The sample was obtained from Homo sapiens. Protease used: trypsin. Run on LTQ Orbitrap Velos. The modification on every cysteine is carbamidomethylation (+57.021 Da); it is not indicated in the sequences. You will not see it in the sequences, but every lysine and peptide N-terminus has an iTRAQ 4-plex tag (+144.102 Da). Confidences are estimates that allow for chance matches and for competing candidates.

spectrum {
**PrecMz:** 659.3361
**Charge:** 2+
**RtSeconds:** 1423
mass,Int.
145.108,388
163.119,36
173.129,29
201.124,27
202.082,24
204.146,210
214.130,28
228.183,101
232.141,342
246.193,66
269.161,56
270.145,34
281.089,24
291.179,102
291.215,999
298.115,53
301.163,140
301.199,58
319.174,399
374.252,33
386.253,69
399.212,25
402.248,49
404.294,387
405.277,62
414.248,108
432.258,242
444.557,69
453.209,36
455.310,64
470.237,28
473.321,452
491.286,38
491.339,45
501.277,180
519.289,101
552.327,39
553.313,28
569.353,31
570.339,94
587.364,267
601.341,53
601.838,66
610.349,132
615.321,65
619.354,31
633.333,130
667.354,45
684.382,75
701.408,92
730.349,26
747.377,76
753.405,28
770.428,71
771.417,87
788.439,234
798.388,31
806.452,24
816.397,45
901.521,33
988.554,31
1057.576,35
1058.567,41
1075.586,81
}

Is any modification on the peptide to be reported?
Yes; phosphorylation on S7.

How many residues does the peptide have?
9 residues long.

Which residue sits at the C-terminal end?
Lysine, symbol K.

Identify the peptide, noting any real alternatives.
1) SSLSNNS[Phospho]LK | firm, 99%

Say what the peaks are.
intact tag = 145.108, internal SL-CO = 173.129, internal SL = 201.124, internal SN = 202.082, a1 = 204.146, b1 = 232.141, internal S[Phospho]L = 281.089, a2 = 291.179, y1 = 291.215, b2-H2O = 301.163, b2 = 319.174, b3-H2O = 414.248, b3 = 432.258, y3-H3PO4 = 473.321, b4-H2O = 501.277, b4 = 519.289, y4-H3PO4 = 587.364, precursor-H3PO4++ = 610.349, b5-H2O = 615.321, b5 = 633.333, y5-H3PO4 = 701.408, b6-NH3 = 730.349, b6 = 747.377, y6-H3PO4 = 788.439, b7-H3PO4 = 816.397, y7-H3PO4 = 901.521, y8-H3PO4 = 988.554

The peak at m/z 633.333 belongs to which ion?
You are looking at b5 at m/z 633.333, which corresponds to the first 5 residues (SSLSN), charge 1+.

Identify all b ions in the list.
b1, b2, b3, b4, b5 and b6.

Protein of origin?
Ankyrin repeat domain-containing protein 50 (ANKRD50, Q9ULJ7), residues 1177 to 1185.